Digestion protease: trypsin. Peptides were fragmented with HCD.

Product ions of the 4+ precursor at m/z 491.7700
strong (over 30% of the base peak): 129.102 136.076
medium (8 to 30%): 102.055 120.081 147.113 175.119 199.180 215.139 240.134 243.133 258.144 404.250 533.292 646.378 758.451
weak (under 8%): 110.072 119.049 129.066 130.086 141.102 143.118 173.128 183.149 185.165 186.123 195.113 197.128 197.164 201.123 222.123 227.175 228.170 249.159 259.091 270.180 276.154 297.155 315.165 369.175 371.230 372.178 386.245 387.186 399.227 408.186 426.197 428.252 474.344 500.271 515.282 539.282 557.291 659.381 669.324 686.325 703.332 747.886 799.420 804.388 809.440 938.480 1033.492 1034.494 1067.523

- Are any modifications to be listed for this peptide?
  Negative.

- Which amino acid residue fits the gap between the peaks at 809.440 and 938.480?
  Delta = 129.040; match: glutamate (E) (residue mass 129.043).

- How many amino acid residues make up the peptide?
  A total of 16 residues.

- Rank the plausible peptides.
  {"VKLEGKELEEYLEKEK": 0.99}

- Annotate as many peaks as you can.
  - 102.055: imm E
- 129.102: y_1-H2O
- 130.086: y_1-NH3
- 136.076: imm Y
- 147.113: y_1
- 228.170: b_2
- 258.144: y_2-H2O
- 276.154: y_2
- 297.155: int EGK-H2O
- 315.165: int EGK
- 369.175: int EKE-H2O
- 371.230: int KLE
- 372.178: int ELE
- 387.186: int EKE
- 404.250: y_3
- 428.252: int KLEG
- 500.271: int KELE
- 515.282: y_4-H2O
- 533.292: y_4
- 646.378: y_5
- 747.886: y_12 2+
- 809.440: y_6
- 938.480: y_7
- 1067.523: y_8